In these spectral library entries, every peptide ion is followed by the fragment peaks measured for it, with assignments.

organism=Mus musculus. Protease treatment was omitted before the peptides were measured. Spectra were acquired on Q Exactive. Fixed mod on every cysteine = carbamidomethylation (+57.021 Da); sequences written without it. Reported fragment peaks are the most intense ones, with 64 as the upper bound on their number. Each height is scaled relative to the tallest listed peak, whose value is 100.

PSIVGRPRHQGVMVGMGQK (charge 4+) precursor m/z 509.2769
101.07 / 3 [immonium Q]
102.06 / 2
104.05 / 8 [immonium M]
110.07 / 3 [immonium H]
120.08 / 2
129.10 / 20 [y1-H2O]
130.09 / 5 [y1-NH3]
136.08 / 2
147.11 / 7 [y1]
157.10 / 5 [a2]
173.13 / 3
185.09 / 4 [b2]
185.16 / 2
189.07 / 2 [int GM]
240.13 / 2
257.16 / 1 [y2-H2O]
258.14 / 3 [y2-NH3]
297.16 / 2
315.17 / 2 [y3-NH3]
332.19 / 5 [y3]
463.23 / 2 [y4]
520.26 / 11 [y5]
619.32 / 3 [y6]
620.34 / 2
640.35 / 2
750.36 / 3 [y7]
1157.67 / 2 [a11]
1159.67 / 5
1169.63 / 1
1185.66 / 14 [b11]
1256.73 / 20 [a12]
1267.70 / 3 [b12-NH3]
1284.73 / 24 [b12]
1318.71 / 4
1387.77 / 15 [a13]
1389.78 / 3
1415.77 / 30 [b13]
1424.73 / 3 [y13]
1457.77 / 2
1474.81 / 12
1486.84 / 4
1543.86 / 3 [a15]
1571.86 / 28 [b15]
1575.84 / 3
1577.84 / 8
1605.84 / 6
1620.82 / 3 [y15-NH3]
1634.87 / 3
1662.86 / 12
1674.89 / 3
1679.89 / 3
1703.89 / 5
1719.89 / 5 [y16-NH3]
1731.92 / 2 [a17]
1736.91 / 6 [y16]
1759.92 / 5 [b17]
1762.92 / 6
1790.92 / 9
1808.94 / 3
1850.00 / 24 [y17]
1920.00 / 22 [y18-NH3]
1937.03 / 100 [y18]
2016.05 / 3
2034.08 / 28 [precursor]
Match confidence: 99%

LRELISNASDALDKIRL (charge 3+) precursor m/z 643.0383
101.07 / 4
102.06 / 5 [immonium E]
104.05 / 3
110.07 / 10
115.09 / 2
120.08 / 19
129.10 / 28
132.10 / 3 [y1]
136.08 / 15
143.12 / 4
157.13 / 2
159.08 / 2
159.09 / 5
171.11 / 3
173.13 / 2
183.15 / 2
185.16 / 2
187.11 / 2
187.14 / 2
199.11 / 2
201.12 / 4
202.08 / 2
211.14 / 2
215.14 / 4
217.13 / 3
229.12 / 2
243.13 / 2
247.11 / 3
259.12 / 2
267.08 / 2
288.20 / 3 [y2]
330.20 / 2
369.25 / 2
401.29 / 4 [y3]
451.23 / 2
489.25 / 3
512.32 / 5 [b4]
529.38 / 10 [y4]
597.41 / 3 [a5]
625.41 / 8 [b5]
712.44 / 3 [b6]
727.38 / 2
757.50 / 9 [y6]
784.43 / 2
826.48 / 12 [b7]
828.54 / 13 [y7]
897.52 / 9 [b8]
917.50 / 2
943.56 / 7 [y8]
1030.59 / 10 [y9]
1099.57 / 5 [b10]
1101.62 / 5 [y10]
1170.61 / 3 [b11]
1260.77 / 2
1359.84 / 5
1522.90 / 4
1663.87 / 2
1681.88 / 5
1795.99 / 5 [b16]
1814.02 / 13 [y16]
1909.09 / 11
1927.10 / 100 [precursor]
2107.11 / 2
2335.23 / 7
Match confidence: 99%

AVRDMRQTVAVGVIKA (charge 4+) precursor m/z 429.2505
110.07 / 3
120.08 / 5
129.10 / 37 [int VG-CO]
136.08 / 2
143.12 / 4 [a2]
157.10 / 3 [int VG]
159.11 / 2
171.11 / 2 [b2]
199.18 / 2
201.12 / 4 [y2-NH3]
217.13 / 1
218.15 / 13 [y2]
242.19 / 8 [int IK]
256.17 / 2 [int VGV]
270.18 / 2 [int VAV]
305.16 / 1
331.23 / 11 [y3]
333.10 / 2
341.02 / 2
359.03 / 21
398.29 / 1
416.26 / 4
442.24 / 8 [b4]
450.24 / 1
487.32 / 20 [y5]
511.37 / 7
528.79 / 4
547.29 / 6
563.33 / 9
585.88 / 2
586.39 / 2 [y6]
596.46 / 11
606.44 / 7
624.45 / 12
657.43 / 2 [y7]
660.38 / 24
687.36 / 2
693.51 / 4
729.37 / 4 [b6]
840.58 / 2
857.44 / 5 [b7]
914.46 / 8
930.49 / 13 [a8]
940.48 / 11 [b8-H2O]
941.46 / 1 [b8-NH3]
958.49 / 29 [b8]
985.53 / 8
1011.55 / 3
1013.53 / 9
1013.66 / 3
1029.56 / 32 [a9]
1039.54 / 5 [b9-H2O]
1057.55 / 43 [b9]
1084.55 / 2
1084.69 / 2
1100.60 / 42 [a10]
1128.59 / 100 [b10]
1170.74 / 14
1171.74 / 18
1199.67 / 6 [a11]
1227.66 / 6 [b11]
1256.69 / 2 [a12]
1283.83 / 27
1284.68 / 15 [b12]
Match confidence: 99%